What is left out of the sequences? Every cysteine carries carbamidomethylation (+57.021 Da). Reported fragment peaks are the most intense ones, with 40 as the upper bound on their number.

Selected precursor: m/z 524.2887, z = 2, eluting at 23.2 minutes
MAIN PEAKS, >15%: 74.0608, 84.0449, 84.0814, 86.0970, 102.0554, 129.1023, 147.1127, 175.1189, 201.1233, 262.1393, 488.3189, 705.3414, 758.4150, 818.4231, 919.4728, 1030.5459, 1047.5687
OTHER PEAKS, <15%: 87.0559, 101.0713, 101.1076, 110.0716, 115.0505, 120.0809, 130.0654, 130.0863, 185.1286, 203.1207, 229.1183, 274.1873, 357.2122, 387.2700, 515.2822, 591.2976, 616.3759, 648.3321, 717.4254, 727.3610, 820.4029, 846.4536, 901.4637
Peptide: KTLNSLEDK
P(correct): 99%
Also possible: none in contention
PTMs: none
Formula: C44H78N12O17
Monoisotopic mass: 1046.5608 Da
Error: +2.0 ppm
Intensity explained: 70%
Bonds covered: 6 of 8
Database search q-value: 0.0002
Observed mass: 1046.563 Da
Order taken from the database: S5-E7
Assignments: 1047.57 prec, 84.08 imm K-NH3, 129.10 y_1-H2O, 86.10 imm L/I, 919.47 y_8, 818.42 y_7, 262.14 y_2, 147.11 y_1, 102.06 imm E, 705.34 y_6, 84.04 imm E-H2O, 74.06 imm T, 591.30 y_5, 901.46 b_8, 130.09 y_1-NH3, 87.06 imm N, 101.11 a_1, 515.28 prec-H2O++

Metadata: Proteins were cut into peptides with trypsin. MS used: Q Exactive Plus.